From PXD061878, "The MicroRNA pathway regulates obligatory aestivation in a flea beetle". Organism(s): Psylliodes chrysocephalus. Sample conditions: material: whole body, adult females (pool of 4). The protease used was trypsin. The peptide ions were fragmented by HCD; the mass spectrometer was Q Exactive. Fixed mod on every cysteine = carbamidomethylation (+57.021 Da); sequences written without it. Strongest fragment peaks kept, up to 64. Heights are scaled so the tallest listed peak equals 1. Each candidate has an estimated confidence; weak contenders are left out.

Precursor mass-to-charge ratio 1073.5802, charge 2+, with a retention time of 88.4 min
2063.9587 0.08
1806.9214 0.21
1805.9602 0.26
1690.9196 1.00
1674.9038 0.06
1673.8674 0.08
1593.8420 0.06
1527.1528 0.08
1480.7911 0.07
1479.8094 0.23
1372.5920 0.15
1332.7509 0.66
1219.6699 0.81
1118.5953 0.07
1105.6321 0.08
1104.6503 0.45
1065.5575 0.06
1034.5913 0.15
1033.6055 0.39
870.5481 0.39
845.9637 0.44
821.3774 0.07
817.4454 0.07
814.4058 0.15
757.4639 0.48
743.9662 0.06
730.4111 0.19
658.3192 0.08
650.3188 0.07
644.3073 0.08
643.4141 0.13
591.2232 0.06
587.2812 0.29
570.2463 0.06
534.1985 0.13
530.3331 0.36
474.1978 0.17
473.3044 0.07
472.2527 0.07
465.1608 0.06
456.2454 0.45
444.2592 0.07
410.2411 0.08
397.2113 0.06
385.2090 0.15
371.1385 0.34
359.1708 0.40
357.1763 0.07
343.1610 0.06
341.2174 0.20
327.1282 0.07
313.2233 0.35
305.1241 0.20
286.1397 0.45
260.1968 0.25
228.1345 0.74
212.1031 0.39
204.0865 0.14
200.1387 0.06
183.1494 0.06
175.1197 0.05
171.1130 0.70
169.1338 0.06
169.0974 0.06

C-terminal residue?
K (lysine).

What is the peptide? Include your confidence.
AVGLDPNFLDAYINLGNVLK
Est. probability: 99%

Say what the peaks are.
1690.9196 y15, 1219.6699 y11, 228.1345 b3, 171.1130 b2, 1332.7509 y12, 757.4639 y7, 456.2454 b5, 286.1397 internal GLD, 1104.6503 y10, 845.9637 y15^2, 359.1708 internal PNF, 870.5481 y8, 212.1031 internal PN, 1033.6055 y9, 530.3331 y5, 313.2233 a4, 587.2812 internal PNFLD, 1805.9602 y16, 260.1968 y2, 1479.8094 y13, 341.2174 b4, 474.1978 internal DPNF, 814.4058 b8, 385.2090 internal VGLD, 643.4141 y6, 1673.8674 b16, 658.3192 internal PNFLDA, 327.1282 internal DPN, 473.3044 y4, 472.2527 internal PNFL, 650.3188 b7-NH3, 1593.8420 y14, 200.1387 a3

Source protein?
UDP-N-acetylglucosamine--peptide N-acetylglucosaminyltransferase 110 kDa subunit (PSYICH_LOCUS1113, A0A9P0G4F6), residues 235 to 254.

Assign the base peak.
m/z 1690.9196 is due to y15, that is, the last 15 residues (PNFLDAYINLGNVLK), charge 1+.